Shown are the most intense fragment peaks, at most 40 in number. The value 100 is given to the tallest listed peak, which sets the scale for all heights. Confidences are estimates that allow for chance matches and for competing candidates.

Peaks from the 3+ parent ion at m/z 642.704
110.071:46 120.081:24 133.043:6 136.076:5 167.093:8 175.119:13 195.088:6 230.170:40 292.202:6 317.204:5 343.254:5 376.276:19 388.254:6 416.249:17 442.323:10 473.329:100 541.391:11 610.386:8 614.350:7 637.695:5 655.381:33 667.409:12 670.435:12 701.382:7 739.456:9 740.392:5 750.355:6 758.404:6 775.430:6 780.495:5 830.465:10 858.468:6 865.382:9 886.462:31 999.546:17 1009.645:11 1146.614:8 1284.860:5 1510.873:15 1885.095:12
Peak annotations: 110.071 imm(H), 120.081 imm(F), 167.093 int(GH-28), 195.088 int(GH), 230.170 cleaved tag, 376.276 y1, 388.254 a1, 416.249 b1, 473.329 y2, 610.386 y3, 614.350 b3, 667.409 y4, 701.382 b4, 740.392 b5-18, 758.404 b5, 780.495 y5, 858.468 a6, 886.462 b6, 999.546 b7, 1146.614 b8
Top hit: (tmt)-WPTSGQLFLGHPK(tmt)
Confidence: 99%
Next best: nothing close
Modifications: a TMT 6/10/11-plex tag on the N-terminus and a TMT 6/10/11-plex tag on K13
Theoretical neutral mass: 1925.0929 Da
Bonds covered: 11 of 12
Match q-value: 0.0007
Neutral mass: 1925.090 Da
Residues whose order the peaks leave open: P2-T3

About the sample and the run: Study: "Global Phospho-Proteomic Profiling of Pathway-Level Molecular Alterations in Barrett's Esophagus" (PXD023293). Species sampled: Homo sapiens. The sample: material: esophageal biopsy; multiplexed: Barrett's esophagus, paired adjacent normal and non-Barrett's control biopsies. Peptides were generated by digestion with trypsin. Source instrument: Q Exactive HF-X. Where isotope peaks gave a fragment's charge, it was converted to its singly charged m/z.